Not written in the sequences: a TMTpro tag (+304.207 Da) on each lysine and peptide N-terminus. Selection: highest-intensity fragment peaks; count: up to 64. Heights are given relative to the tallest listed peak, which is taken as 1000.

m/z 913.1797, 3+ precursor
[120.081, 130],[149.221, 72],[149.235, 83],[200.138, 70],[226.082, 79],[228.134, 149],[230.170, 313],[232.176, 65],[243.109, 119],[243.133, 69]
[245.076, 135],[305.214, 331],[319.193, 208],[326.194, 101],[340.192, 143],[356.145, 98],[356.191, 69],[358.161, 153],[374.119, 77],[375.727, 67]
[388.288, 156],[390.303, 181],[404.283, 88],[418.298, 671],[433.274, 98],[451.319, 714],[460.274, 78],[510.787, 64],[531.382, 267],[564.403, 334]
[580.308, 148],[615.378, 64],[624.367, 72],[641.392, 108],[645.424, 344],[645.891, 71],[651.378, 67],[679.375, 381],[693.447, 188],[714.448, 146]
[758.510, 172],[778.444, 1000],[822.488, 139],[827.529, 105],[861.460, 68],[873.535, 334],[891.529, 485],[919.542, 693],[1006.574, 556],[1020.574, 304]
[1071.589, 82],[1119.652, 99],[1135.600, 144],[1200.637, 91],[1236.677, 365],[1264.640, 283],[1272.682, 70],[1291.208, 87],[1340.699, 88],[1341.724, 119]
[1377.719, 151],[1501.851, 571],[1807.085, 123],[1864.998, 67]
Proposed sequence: LINIDFTDPDESKW[Trp->Kynurenin]K (fairly high)
Mods: oxidation to kynurenine on W14
Theoretical neutral mass: 2736.5156 Da
Precursor error: +0.6 ppm
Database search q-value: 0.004
Protein: Prolyl endopeptidase (Prep, Q9QUR6)
Taxon: Mus musculus
Stretches of unproven order: F6-D8, P9-K13
Peak assignments:
- 451.319: y1
- 641.392: y2
- 1501.851: y7
- 1864.998: y10
- 418.298: b1
- 531.382: b2
- 645.424: b3
- 758.510: b4
- 873.535: b5
- 1236.677: b8
- 624.367: y2-NH3
- 1135.600: b14-NH3++
- 390.303: a1
- 861.460: int. PDESK
- 120.081: F immonium
- 305.214: intact tag

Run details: Origin (species): Mus musculus. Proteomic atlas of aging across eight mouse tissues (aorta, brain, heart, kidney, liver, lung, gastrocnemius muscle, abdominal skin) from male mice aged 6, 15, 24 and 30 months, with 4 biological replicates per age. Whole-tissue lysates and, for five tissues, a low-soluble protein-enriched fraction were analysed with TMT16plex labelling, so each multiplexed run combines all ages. Experimental condition: strain: C57BL/6J; genotype: wild type; mixed in run: ages 6, 15, 24 and 30 months. Proteolysis: trypsin. Source instrument: Orbitrap Fusion Lumos.